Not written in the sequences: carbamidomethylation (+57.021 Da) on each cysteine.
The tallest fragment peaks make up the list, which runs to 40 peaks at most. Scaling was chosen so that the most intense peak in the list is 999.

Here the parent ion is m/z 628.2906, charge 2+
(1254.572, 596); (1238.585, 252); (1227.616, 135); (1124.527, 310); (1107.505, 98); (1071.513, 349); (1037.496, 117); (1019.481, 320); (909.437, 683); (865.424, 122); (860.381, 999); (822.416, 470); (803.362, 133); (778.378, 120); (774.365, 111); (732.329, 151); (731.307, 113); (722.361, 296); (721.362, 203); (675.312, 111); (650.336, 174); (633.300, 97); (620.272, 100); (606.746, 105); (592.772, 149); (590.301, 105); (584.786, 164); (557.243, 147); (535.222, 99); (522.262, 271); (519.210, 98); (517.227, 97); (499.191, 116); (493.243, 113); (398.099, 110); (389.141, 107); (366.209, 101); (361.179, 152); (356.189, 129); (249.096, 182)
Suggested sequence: MSQSTAQYPSR (99%)
Molecular formula: C51H82N16O19S | Theoretical neutral mass: 1254.5663 Da | Intensity explained: 36% | Backbone bonds with an ion: 7 of 10 | Measured neutral mass: 1254.567 Da | Peptide ends: one end was not made by the enzyme | Stretches of unproven order: Y8-R11
Marked peaks:
(1254.572, 596) [none]; (1238.585, 252) [none]; (1227.616, 135) [none]; (1124.527, 310) [y10]; (1107.505, 98) [y10-NH3]; (1071.513, 349) [none]; (1037.496, 117) [y9]; (1019.481, 320) [y9-H2O]; (909.437, 683) [y8]; (865.424, 122) [none]; (860.381, 999) [none]; (822.416, 470) [y7]; (803.362, 133) [none]; (778.378, 120) [none]; (774.365, 111) [none]; (732.329, 151) [none]; (731.307, 113) [none]; (722.361, 296) [none]; (721.362, 203) [y6]; (675.312, 111) [none]; (650.336, 174) [y5]; (633.300, 97) [y5-NH3]; (620.272, 100) [none]; (606.746, 105) [none]; (592.772, 149) [none]; (590.301, 105) [none]; (584.786, 164) [none]; (557.243, 147) [none]; (535.222, 99) [b5]; (522.262, 271) [y4]; (519.210, 98) [none]; (517.227, 97) [none]; (499.191, 116) [none]; (493.243, 113) [none]; (398.099, 110) [none]; (389.141, 107) [none]; (366.209, 101) [none]; (361.179, 152) [y6++]; (356.189, 129) [none]; (249.096, 182) [none]

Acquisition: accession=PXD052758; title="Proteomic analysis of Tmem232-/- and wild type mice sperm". Sample from Mus musculus. Experimental condition: material: sperm from caudal epididymis; time: 8 weeks old; multiplexed genotypes: Tmem232 knockout and wild type. The digestion used trypsin. Instrument of acquisition: timsTOF Pro. The peak lists were processed by MaxQuant, which moves fragments of known charge to their 1+ m/z.